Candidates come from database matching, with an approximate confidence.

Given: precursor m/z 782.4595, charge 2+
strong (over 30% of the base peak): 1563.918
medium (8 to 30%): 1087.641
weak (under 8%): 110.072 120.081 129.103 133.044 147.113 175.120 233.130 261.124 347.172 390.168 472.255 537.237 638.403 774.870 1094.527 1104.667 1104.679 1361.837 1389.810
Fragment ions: y1 at 175.120 | y6 at 638.403 | y10 at 1104.667 | b3 at 347.172 | b13 at 1389.810 | y10-NH3 at 1087.641 | precursor at 1563.918 | immonium F at 120.081
Rank 1: FAQIPVNRPVAPVR, 90%
Chemical formula: C72H118N22O17
Theoretical neutral mass: 1562.9045 Da
Precursor error: -0.1 ppm
Share of listed intensity explained: 85%
Protein match: Catalase (katE, A0ABY3ZCM1)
Residues: 370-383
Organism: Streptomyces rimosus
Observed mass: 1562.904 Da
Peptide ends: one end was not made by the enzyme
Order not fixed by the main ion series: F1-Q3, P5-R8, P9-V13

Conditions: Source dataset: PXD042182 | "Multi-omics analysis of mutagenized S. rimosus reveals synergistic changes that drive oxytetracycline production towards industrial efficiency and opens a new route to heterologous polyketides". The sample was obtained from Streptomyces rimosus subsp. rimosus. Conditions of this sample: material: cells. The peptides come from proteins digested with trypsin. Spectra were acquired on Q Exactive HF. These are deconvoluted peaks, so an ion of higher charge, the precursor included, can appear at its 1+ m/z.